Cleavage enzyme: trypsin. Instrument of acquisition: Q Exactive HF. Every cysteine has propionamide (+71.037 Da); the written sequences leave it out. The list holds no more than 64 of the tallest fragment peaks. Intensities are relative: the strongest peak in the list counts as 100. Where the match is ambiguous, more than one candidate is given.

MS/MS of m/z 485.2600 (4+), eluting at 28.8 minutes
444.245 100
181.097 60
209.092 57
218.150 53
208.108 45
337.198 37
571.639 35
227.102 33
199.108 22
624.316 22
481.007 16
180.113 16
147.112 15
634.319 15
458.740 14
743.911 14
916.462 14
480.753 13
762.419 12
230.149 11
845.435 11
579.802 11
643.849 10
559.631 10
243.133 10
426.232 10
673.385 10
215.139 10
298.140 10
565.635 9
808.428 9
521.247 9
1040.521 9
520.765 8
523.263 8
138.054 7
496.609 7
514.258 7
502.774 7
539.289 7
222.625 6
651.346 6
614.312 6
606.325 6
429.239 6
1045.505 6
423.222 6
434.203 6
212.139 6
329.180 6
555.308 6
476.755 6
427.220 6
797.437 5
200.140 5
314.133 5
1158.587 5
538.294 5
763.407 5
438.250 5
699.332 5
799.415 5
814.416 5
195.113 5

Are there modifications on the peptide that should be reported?
Modifications to report: none.

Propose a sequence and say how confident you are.
QPPESLKLEAGDTKPEAK
ID confidence: almost certain, 99%
Could also be: none found

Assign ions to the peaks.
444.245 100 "y4"
181.097 60 "unassigned"
209.092 57 "b2-NH3"
218.150 53 "y2"
208.108 45 "b2-H2O"
337.198 37 "y6 2+"
571.639 35 "y16 3+"
227.102 33 "int PE"
199.108 22 "int PE-CO"
624.316 22 "b12-H2O 2+"
481.007 16 "p-NH3 4+"
180.113 16 "unassigned"
147.112 15 "y1"
634.319 15 "b6-H2O"
458.740 14 "y9 2+"
743.911 14 "y14 2+"
916.462 14 "y9"
480.753 13 "p-H2O 4+"
762.419 12 "b7-H2O"
230.149 11 "int TK"
845.435 11 "y8"
579.802 11 "y11 2+"
643.849 10 "y12 2+"
559.631 10 "unassigned"
243.133 10 "int LE"
426.232 10 "y4-H2O"
673.385 10 "y6"
215.139 10 "int LE-CO"
298.140 10 "int PEA"
565.635 9 "unassigned"
808.428 9 "y15 2+"
521.247 9 "unassigned"
1040.521 9 "unassigned"
520.765 8 "unassigned"
523.263 8 "y10 2+"
138.054 7 "unassigned"
496.609 7 "unassigned"
514.258 7 "y10-H2O 2+"
502.774 7 "b9-H2O 2+"
539.289 7 "y15 3+"
222.625 6 "y4 2+"
651.346 6 "unassigned"
614.312 6 "unassigned"
606.325 6 "unassigned"
429.239 6 "unassigned"
1045.505 6 "y10"
423.222 6 "y8 2+"
434.203 6 "b4-H2O"
212.139 6 "int TK-H2O"
329.180 6 "y3-H2O"
555.308 6 "y5-NH3"
476.755 6 "unassigned"
427.220 6 "y4-NH3"
797.437 5 "unassigned"
200.140 5 "y2-H2O"
314.133 5 "int PES"
1158.587 5 "y11"
538.294 5 "b10-H2O 2+"
763.407 5 "unassigned"
438.250 5 "b8-H2O 2+"
699.332 5 "unassigned"
799.415 5 "y15-H2O 2+"
814.416 5 "unassigned"
195.113 5 "int PP"

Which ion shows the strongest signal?
That peak, m/z 444.245, is y4: the last 4 residues (PEAK), charge 1+.

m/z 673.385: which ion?
Ion: y6. m/z: 673.385. Corresponds to the last 6 residues (TKPEAK), charge 1+.

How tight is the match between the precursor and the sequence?
Using the theoretical m/z of 485.2599, one obtains an error of +0.2 ppm.

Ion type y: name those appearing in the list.
y1, y2, y4, y6, y8, y9, y10, y11, y12, y14, y15 and y16.